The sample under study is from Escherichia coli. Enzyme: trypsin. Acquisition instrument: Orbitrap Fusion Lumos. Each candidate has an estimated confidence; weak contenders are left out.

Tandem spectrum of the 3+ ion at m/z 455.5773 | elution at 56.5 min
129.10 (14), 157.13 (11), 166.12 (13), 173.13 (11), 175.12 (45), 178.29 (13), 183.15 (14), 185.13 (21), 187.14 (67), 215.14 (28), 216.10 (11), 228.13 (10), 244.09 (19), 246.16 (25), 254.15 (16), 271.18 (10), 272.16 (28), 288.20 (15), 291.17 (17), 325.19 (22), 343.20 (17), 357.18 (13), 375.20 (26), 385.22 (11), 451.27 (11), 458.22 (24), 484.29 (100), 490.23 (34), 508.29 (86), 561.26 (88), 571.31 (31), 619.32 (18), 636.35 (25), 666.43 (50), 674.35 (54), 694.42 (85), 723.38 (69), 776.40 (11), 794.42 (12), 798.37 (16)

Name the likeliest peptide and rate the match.
1. TLENLASQGYIR: 99%

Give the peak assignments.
{"y4+": 508.29, "y6+": 723.38, "a2+": 187.14, "y1+": 175.12, "b5+": 571.31, "b2+": 215.14, "int(LAS)": 272.16, "y5+": 636.35, "b4+": 458.22, "y5-NH3+": 619.32, "int(LAS-H2O)": 254.15, "y2+": 288.20, "int(LEN)": 357.18, "y7+": 794.42, "y7-H2O+": 776.40, "y3+": 451.27, "y2-NH3+": 271.18}